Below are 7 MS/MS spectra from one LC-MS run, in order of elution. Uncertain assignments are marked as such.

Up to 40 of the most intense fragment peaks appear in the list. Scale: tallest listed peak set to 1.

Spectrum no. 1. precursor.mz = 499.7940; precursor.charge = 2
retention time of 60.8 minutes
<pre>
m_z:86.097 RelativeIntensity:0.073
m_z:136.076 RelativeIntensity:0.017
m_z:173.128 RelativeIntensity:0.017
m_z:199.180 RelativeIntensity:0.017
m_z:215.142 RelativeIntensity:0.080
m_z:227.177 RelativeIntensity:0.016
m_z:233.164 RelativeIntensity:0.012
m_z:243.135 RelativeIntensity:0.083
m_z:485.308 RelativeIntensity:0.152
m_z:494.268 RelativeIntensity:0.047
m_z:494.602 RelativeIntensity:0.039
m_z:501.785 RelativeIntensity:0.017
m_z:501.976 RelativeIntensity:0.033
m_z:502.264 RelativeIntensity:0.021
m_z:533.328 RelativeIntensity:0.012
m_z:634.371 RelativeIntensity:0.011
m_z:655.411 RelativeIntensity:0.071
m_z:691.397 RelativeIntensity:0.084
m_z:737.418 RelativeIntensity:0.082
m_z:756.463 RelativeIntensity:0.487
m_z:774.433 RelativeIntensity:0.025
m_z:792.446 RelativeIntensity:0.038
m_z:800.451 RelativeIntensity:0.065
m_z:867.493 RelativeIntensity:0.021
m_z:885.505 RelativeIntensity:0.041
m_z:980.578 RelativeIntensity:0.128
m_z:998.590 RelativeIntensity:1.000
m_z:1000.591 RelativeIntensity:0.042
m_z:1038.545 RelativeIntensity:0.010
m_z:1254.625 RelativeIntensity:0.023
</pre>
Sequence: LETGLPGLAK (prob. 90%)
Modified residues: none
Formula: C45H79N11O14
Cleavages seen: 4 of 9
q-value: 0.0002
Observed mass: 997.573 Da
Identified fragments:
998.590	precursor+
756.463	y8+
485.308	y5+
243.135	b2+
215.142	a2+
86.097	imm. L/I
655.411	y7+
885.505	y9+
867.493	y9-H2O+

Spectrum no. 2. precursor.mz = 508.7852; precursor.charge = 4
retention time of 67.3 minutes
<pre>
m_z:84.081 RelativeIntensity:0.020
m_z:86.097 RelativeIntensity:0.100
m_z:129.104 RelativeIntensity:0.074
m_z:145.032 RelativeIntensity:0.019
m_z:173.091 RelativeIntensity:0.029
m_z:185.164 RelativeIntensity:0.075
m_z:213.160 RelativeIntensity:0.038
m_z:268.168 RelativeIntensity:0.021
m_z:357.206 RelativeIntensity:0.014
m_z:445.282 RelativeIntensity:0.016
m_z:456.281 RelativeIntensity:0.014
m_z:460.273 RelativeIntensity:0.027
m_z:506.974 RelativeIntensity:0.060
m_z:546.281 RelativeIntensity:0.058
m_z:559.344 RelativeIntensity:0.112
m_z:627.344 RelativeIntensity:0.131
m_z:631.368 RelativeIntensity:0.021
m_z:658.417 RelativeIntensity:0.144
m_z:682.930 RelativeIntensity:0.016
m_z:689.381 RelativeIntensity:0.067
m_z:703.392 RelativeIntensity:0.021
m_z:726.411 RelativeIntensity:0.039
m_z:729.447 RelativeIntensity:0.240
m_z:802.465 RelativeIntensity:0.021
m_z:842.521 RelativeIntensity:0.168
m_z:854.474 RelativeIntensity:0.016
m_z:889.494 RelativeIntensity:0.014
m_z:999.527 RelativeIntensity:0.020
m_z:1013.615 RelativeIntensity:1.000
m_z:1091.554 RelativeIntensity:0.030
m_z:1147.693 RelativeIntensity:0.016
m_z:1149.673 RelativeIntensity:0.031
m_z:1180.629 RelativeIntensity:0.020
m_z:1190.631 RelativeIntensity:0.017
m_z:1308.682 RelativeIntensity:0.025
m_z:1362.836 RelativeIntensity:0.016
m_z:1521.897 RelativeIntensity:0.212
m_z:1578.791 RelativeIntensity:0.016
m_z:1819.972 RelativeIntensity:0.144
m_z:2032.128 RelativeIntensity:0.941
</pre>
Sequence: LVLKEGTTVSDSLDELKGK (prob. 90%)
Modified residues: none
Formula: C88H154N22O32
Cleavages seen: 7 of 18
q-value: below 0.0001
Observed mass: 2031.112 Da
Identified fragments:
1819.972	y17+
86.097	imm. L/I
185.164	a2+
129.104	y1-H2O+
689.381	y6+
546.281	y10++
213.160	b2+
1091.554	y10+
802.465	y7+
84.081	imm. K-NH3
1190.631	y11+
1578.791	y15+
889.494	y8+

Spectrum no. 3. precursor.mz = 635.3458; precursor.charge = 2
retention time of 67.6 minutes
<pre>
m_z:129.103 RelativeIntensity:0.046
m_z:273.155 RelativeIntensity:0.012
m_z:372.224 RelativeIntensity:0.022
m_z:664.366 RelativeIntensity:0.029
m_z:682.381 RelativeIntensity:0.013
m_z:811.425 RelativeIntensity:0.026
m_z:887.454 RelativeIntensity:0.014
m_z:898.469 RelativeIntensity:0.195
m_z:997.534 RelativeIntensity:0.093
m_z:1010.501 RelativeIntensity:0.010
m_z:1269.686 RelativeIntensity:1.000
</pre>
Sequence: GSKVSFGEFALK (prob. 90%)
Modified residues: none
Formula: C59H92N14O17
Cleavages seen: 4 of 11
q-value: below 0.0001
Observed mass: 1268.677 Da
Identified fragments:
1269.686	precursor+
898.469	y8+
997.534	y9+
129.103	y1-H2O+
664.366	y6+
372.224	b4+
273.155	b3+
1010.501	b10+

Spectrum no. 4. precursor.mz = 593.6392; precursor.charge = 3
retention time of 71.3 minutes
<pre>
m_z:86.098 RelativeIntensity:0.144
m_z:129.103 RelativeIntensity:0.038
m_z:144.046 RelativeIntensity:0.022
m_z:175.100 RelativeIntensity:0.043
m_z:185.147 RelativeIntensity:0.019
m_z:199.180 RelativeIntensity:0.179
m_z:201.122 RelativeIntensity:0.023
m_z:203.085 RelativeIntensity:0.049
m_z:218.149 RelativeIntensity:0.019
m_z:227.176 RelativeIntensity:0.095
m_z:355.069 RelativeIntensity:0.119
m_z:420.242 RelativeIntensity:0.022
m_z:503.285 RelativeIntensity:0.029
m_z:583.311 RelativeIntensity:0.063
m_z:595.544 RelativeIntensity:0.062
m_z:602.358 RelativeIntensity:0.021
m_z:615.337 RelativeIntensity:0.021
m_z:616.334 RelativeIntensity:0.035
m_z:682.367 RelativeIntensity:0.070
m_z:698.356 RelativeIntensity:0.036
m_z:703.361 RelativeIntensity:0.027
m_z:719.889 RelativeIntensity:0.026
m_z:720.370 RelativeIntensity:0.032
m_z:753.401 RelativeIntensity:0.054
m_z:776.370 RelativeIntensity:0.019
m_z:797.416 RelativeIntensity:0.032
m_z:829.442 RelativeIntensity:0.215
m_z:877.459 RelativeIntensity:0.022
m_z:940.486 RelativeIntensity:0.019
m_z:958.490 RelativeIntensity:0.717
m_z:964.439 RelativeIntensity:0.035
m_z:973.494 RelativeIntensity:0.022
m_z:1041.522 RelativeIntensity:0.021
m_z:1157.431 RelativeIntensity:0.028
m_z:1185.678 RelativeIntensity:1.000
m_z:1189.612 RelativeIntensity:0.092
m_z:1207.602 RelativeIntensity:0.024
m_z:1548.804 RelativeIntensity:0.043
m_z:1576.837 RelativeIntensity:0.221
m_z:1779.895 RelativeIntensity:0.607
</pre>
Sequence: AMAANDTGGFVKVIADAK (prob. 60%) / none of these (prob. 40%)
Observed mass: 1777.896 Da
Identified fragments:
1576.837	y16+
86.098	imm. L/I
753.401	y15++
203.085	b2+
129.103	y1-H2O+
201.122	y2-NH3+
218.149	y2+

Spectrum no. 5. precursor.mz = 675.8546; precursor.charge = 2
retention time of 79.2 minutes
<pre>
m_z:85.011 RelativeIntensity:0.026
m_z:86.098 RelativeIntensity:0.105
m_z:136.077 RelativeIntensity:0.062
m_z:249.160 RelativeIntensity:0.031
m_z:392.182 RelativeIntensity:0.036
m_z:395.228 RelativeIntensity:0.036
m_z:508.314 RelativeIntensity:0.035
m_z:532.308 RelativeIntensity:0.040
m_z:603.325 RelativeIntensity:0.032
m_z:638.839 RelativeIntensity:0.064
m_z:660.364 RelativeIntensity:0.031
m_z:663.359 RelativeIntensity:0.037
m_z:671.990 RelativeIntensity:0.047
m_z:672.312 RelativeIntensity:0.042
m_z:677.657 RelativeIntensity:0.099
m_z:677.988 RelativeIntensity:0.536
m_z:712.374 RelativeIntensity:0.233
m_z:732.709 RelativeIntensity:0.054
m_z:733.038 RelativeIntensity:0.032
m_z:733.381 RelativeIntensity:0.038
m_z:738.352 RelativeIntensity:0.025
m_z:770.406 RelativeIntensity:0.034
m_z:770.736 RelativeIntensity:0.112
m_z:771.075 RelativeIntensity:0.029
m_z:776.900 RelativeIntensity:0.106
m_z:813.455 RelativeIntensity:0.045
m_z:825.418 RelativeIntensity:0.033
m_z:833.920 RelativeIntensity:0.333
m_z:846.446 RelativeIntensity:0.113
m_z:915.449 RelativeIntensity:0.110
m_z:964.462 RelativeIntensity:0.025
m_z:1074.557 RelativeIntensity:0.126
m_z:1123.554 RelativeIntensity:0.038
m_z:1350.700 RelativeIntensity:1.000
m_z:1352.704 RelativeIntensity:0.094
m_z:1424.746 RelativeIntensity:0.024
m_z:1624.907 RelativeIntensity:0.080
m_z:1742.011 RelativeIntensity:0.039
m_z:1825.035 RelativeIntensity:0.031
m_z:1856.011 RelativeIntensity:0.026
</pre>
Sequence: LYDLWQTNLGK (prob. 90%)
Modified residues: none
Formula: C63H95N15O18
Cleavages seen: 5 of 10
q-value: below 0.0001
Observed mass: 1349.695 Da
Identified fragments:
1350.700	precursor+
1074.557	y9+
846.446	y7+
86.098	imm. L/I
136.077	imm. Y
532.308	y5+
392.182	b3+
660.364	y6+
249.160	a2+

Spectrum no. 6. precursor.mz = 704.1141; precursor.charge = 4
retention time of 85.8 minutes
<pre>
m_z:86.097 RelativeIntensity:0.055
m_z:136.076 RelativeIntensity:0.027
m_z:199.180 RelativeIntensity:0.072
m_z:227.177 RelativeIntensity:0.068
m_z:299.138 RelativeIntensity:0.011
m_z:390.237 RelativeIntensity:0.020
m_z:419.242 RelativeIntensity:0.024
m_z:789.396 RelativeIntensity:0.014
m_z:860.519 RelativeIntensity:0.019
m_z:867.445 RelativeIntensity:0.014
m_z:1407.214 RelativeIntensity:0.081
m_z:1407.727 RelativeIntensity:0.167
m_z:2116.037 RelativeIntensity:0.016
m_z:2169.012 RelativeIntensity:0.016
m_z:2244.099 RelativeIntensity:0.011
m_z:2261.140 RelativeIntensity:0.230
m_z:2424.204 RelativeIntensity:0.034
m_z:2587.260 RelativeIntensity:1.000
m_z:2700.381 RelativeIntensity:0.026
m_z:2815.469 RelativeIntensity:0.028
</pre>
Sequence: LIYYPTVTREPFENEGRLTDLMR (prob. 90%)
Modified residues: none
Formula: C126H197N33O38S
Cleavages seen: 6 of 22
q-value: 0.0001
Observed mass: 2812.427 Da
Identified fragments:
2587.260	y21+
2261.140	y19+
1407.727	precursor++ 13C
1407.214	precursor++
199.180	a2+
227.177	b2+
86.097	imm. L/I
2424.204	y20+
136.076	imm. Y
2700.381	y22+
419.242	y3+
390.237	b3+
789.396	y13++
2244.099	y19-NH3+

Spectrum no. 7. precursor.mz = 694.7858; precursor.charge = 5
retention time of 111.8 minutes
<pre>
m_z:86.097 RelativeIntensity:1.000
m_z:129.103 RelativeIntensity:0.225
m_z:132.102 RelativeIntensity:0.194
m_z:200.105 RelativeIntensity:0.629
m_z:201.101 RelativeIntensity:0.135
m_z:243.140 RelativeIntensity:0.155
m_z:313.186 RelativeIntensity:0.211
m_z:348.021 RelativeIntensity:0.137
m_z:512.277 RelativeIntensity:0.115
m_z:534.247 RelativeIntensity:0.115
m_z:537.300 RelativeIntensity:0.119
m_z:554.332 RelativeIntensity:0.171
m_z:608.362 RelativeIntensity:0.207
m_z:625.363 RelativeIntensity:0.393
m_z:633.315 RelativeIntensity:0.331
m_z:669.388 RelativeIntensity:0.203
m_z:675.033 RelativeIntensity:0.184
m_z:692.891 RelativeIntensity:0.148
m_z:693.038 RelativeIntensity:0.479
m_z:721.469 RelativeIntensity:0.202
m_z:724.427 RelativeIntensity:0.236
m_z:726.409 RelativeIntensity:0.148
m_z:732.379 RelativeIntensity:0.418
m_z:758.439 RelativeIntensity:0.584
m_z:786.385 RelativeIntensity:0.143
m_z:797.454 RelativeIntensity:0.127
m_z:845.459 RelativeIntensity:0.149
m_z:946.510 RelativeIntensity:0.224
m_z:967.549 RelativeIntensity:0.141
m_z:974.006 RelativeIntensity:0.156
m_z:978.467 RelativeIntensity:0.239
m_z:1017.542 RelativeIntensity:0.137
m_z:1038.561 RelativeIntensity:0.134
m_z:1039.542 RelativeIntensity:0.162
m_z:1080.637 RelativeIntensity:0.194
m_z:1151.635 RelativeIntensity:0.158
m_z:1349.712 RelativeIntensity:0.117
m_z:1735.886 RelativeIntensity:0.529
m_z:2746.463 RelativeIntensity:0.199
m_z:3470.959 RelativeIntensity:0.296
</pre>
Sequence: AQLGALAVGGAEKILGATIDQNAHAELVNKLAAEI (prob. 90%)
Modified residues: none
Formula: C152H257N43O49
Cleavages seen: 10 of 34
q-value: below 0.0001
Observed mass: 3468.893 Da
Identified fragments:
86.097	imm. L/I
200.105	b2+
758.439	y7+
1735.886	y16+
625.363	b7+
724.427	b8+
313.186	b3+
2746.463	y27+
132.102	y1+
554.332	b6+
1039.542	y20++
1038.561	b12+
537.300	b6-NH3+

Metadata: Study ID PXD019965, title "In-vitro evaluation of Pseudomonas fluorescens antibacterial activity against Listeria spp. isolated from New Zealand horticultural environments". The biological source of the sample is Pseudomonas fluorescens. Cultures grown 24 h in BHI broth, pelleted; whole-cell lysates urea-denatured, cysteines alkylated with iodoacetamide, trypsin digested; nanoLC-MS/MS on TripleTOF 6600 with information-dependent acquisition, ProteinPilot search against UniProt P. fluorescens. Experimental condition: material: cells; medium: BHI broth; time: 24 h growth; extract: whole-cell lysate, tryptic digest. Proteolysis was carried out with trypsin. The experiment used TripleTOF 6600 as its mass spectrometer.